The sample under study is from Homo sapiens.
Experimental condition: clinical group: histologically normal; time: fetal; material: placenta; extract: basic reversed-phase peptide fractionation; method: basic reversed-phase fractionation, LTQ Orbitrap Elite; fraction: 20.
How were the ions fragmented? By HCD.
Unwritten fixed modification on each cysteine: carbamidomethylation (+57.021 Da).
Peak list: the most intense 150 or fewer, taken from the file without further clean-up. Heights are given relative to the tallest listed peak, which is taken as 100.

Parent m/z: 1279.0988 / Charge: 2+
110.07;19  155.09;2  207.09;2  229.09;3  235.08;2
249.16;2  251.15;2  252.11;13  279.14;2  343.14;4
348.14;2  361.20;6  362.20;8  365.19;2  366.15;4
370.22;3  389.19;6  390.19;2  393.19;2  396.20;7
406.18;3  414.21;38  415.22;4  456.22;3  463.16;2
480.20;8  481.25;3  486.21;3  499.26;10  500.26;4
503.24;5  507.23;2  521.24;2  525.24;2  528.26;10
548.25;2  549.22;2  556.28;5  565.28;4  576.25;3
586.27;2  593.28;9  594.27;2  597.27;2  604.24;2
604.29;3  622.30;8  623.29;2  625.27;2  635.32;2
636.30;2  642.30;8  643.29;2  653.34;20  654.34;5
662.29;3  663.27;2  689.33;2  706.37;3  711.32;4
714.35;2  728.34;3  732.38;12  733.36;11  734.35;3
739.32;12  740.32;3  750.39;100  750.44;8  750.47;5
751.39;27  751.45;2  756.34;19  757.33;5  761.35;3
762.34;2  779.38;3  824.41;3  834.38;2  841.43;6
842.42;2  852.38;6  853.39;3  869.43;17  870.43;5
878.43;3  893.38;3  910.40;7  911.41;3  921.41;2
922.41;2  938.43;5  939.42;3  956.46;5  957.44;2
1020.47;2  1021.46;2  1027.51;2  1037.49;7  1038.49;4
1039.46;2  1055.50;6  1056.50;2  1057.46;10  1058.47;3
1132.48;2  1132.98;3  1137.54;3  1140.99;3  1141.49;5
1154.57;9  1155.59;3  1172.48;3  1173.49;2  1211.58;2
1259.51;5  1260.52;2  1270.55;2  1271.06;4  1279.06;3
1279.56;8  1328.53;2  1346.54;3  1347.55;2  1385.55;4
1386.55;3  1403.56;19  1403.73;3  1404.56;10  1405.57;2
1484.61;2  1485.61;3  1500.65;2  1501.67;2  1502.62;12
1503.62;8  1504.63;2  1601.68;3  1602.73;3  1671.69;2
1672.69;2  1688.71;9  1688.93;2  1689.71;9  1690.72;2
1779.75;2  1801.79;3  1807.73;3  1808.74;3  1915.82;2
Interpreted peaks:
750.39  y7
414.21  b3
751.39  y7 isotope
653.34  y6
110.07  H immonium
756.34  b6
869.43  b7
252.11  internal-HN
732.38  y7-H2O
739.32  b6-NH3
733.36  y7-NH3
499.26  y4
528.26  b4
362.20  y3
642.30  b5
480.20  internal-HNNN
396.20  b3-H2O
389.19  internal-PPGH
841.43  a7
503.24  internal-PPGHN
870.43  b7 isotope
956.46  b8
654.34  y6 isotope
556.28  y5
366.15  internal-HNN
500.26  a4
415.22  b3 isotope
343.14  internal-NNN
604.29  internal-PPGHNT
740.32  b6-NH3 isotope
229.09  internal-NN
406.18  internal-PGHN
481.25  y4-H2O
635.32  y6-H2O
636.30  y6-NH3
365.19  internal-LHN
249.16  a2
390.19  internal-PPGH isotope
251.15  internal-LH
First choice: YLHNNNISVVGSSDFCPPGHNTK (99%)
Modified residues: only the fixed ones | Elemental formula: C110H165N33O36S | Precursor error: +0.6 ppm | Explained intensity: 52% | Bond coverage: 11 of 22 | Source protein: Decorin (DCN, P07585) | Organism: Homo sapiens | Precursor neutral mass: 2556.183 Da